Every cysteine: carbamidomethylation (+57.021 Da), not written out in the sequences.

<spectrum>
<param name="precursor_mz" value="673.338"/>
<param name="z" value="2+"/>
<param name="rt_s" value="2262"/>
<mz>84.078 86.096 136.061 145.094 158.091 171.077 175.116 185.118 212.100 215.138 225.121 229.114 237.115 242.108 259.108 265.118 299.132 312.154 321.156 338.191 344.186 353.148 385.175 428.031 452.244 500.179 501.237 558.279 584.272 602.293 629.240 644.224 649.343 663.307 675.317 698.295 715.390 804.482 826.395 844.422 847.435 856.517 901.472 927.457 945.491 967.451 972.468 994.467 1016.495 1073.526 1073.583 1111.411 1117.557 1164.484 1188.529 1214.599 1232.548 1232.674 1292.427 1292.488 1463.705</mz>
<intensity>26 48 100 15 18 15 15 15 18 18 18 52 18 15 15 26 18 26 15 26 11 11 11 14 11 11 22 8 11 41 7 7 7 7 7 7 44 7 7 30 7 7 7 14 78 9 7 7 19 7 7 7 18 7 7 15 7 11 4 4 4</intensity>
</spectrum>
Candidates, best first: {"IDTATELTYYR": 0.99}
Modifications: none; Molecular formula: C60H92N14O21; Monoisotopic mass: 1344.6561 Da; Share of listed intensity explained: 53%; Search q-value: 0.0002; Residues the ladder does not order: none
Peaks accounted for:
86.096,immonium L/I
158.091,y1-NH3
175.116,y1
215.138,internal LT
229.114,b2
265.118,internal TY
312.154,b3-H2O
321.156,y2-NH3
338.191,y2
344.186,internal TEL
501.237,y3
584.272,y4-H2O
602.293,y4
715.390,y5
826.395,y6-H2O
844.422,y6
927.457,y7-H2O
945.491,y7
1016.495,y8
1117.557,y9
1214.599,y10-H2O
1232.548,y10

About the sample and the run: Protein cleavage by trypsin.